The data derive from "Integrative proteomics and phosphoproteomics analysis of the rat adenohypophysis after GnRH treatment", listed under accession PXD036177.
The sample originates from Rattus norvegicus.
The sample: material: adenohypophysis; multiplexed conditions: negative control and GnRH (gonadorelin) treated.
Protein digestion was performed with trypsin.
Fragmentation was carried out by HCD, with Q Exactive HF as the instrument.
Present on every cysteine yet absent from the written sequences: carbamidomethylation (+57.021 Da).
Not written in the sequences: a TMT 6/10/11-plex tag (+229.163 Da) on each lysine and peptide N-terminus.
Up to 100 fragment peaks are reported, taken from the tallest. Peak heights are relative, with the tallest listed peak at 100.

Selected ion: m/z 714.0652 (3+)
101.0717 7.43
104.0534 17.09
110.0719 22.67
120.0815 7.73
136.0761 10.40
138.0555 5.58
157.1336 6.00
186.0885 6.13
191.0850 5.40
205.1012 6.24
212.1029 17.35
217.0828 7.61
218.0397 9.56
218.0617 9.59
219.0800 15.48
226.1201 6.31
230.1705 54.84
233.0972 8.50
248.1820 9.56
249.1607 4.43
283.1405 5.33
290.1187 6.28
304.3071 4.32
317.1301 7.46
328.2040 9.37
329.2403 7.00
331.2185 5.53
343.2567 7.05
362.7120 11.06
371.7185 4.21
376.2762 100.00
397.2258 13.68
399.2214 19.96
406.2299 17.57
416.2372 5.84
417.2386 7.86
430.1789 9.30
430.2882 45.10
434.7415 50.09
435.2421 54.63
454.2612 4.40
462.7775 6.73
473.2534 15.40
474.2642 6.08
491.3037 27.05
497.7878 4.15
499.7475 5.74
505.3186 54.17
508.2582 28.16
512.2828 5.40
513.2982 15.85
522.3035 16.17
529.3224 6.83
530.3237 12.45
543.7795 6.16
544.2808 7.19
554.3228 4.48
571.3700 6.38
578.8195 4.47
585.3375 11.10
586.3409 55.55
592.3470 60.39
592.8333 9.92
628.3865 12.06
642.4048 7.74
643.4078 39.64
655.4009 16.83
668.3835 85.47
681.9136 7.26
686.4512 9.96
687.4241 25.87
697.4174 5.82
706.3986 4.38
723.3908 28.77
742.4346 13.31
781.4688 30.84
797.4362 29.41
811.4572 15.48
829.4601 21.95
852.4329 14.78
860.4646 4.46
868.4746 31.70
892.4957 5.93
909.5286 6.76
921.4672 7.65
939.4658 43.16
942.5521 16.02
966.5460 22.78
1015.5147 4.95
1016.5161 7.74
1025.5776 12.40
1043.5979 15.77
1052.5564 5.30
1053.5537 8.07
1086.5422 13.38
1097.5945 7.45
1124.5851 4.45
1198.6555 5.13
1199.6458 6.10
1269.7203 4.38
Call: TVPQSSLTMGQLYEK
Reliability: 0.99
Modified residues: only the fixed ones | Formula: C89[13C]8H160N20[15N]2O29S | Calculated monoisotopic mass: 2139.1651 Da | Backbone bonds with an ion: 13 of 14 | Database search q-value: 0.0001 | Precursor neutral mass: 2139.174 Da | Residues whose order the peaks leave open: P3-Q4
Peak annotations: 101.0717 [immonium Q]; 104.0534 [immonium M]; 136.0761 [immonium Y]; 230.1705 [cleaved tag]; 290.1187 [TMG internal]; 317.1301 [MGQ internal]; 331.2185 [b_1]; 376.2762 [y_1]; 430.2882 [b_2]; 505.3186 [y_2]; 655.4009 [b_4]; 668.3835 [y_3]; 742.4346 [b_5]; 781.4688 [y_4]; 811.4572 [b_6-18]; 829.4601 [b_6]; 892.4957 [y_5-17]; 909.5286 [y_5]; 942.5521 [b_7]; 966.5460 [y_6]; 1025.5776 [b_8-18]; 1043.5979 [b_8]; 1097.5945 [y_7]; 1198.6555 [y_8]